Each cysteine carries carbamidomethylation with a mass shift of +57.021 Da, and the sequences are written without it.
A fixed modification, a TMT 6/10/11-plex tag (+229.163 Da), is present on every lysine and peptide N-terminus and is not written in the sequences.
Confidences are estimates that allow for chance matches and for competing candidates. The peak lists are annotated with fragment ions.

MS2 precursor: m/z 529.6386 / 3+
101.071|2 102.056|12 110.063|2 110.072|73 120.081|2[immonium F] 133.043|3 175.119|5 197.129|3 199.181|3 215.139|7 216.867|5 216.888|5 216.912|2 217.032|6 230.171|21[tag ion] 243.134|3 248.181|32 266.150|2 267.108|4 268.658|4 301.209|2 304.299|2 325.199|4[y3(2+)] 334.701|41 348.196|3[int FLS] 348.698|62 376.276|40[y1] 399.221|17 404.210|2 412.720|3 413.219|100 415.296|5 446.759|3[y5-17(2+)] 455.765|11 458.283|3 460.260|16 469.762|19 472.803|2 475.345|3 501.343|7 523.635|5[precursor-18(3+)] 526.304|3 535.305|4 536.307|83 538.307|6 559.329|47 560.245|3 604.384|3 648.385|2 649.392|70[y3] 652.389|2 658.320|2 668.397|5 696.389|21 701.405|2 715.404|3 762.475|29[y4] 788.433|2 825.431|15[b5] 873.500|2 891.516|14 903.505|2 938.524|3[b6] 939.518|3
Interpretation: LYGDFLSWK
Confidence: 0.75
Measured neutral mass: 1585.894 Da

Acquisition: Organism(s): Rattus norvegicus. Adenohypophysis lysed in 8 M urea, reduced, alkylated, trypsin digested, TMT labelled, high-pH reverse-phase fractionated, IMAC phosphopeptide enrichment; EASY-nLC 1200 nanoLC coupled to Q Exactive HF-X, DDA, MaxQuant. Sample details: material: adenohypophysis; multiplexed conditions: negative control and GnRH (gonadorelin) treated. Digestion enzyme: trypsin. Method used for fragmentation: HCD.